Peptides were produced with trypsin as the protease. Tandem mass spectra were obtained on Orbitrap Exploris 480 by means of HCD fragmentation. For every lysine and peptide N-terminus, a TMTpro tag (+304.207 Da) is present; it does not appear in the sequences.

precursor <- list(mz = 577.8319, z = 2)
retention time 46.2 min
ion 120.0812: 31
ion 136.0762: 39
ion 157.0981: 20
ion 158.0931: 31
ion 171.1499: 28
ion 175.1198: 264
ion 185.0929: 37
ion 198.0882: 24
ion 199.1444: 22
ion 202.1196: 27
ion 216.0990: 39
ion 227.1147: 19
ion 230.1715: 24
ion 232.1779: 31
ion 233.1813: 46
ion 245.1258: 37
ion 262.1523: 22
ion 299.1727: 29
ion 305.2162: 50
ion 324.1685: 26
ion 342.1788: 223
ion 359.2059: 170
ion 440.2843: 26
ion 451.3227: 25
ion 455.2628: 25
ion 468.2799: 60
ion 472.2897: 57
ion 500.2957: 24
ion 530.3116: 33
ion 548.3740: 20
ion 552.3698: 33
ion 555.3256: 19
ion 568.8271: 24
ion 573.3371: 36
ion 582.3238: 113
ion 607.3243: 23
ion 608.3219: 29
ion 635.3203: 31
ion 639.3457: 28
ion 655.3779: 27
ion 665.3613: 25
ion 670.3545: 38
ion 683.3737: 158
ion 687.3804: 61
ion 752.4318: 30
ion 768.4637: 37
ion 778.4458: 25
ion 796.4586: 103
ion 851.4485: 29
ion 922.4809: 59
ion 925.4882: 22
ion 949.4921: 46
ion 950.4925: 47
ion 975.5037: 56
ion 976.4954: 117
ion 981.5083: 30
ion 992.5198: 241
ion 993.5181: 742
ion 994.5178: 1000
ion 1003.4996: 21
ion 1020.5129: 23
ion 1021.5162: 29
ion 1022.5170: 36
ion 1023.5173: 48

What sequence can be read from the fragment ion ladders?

In neutral form, the 2+ precursor at m/z 577.8319 has a mass of 1153.649 Da.

y series, read from the C-terminus, starting from water plus a proton (19.018):
y1 175.1198: +156.1020 = R
y2 262.1523: +87.0325 = S
y3 359.2059: +97.0536 = P
y4 472.2897: +113.0838 = L/I
y5 573.3371: +101.0474 = T
y6 687.3804: +114.0433 = N
Subtracting the last y ion from MH+: 467.28 = Y with the terminal +304.21

b ladder, read from the N-terminal end, beginning with a proton (1.007):
b1 468.2799: +467.2726 = Y with the terminal +304.21
b2 582.3238: +114.0439 = N
b3 683.3737: +101.0499 = T
b4 796.4586: +113.0849 = L/I
Subtracting water and the last b ion from MH+: 340.19 = a gap (residues unknown)

We match the spectrum to YNTLPSR, calculated mass 1153.642 Da. The mass differences alone cannot distinguish L from I.

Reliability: 0.99
Ion assignments:
- 136.0762: imm(Y)
- 158.0931: y_1-NH3
- 175.1198: y_1
- 245.1258: y_2-NH3
- 262.1523: y_2
- 305.2162: tag ion
- 342.1788: y_3-NH3
- 359.2059: y_3
- 440.2843: a_1
- 455.2628: y_4-NH3
- 468.2799: b_1
- 472.2897: y_4
- 555.3256: y_5-H2O
- 568.8271: parent-H2O²⁺
- 573.3371: y_5
- 582.3238: b_2
- 655.3779: a_3
- 665.3613: b_3-H2O
- 670.3545: y_6-NH3
- 683.3737: b_3
- 687.3804: y_6
- 768.4637: a_4
- 778.4458: b_4-H2O
- 796.4586: b_4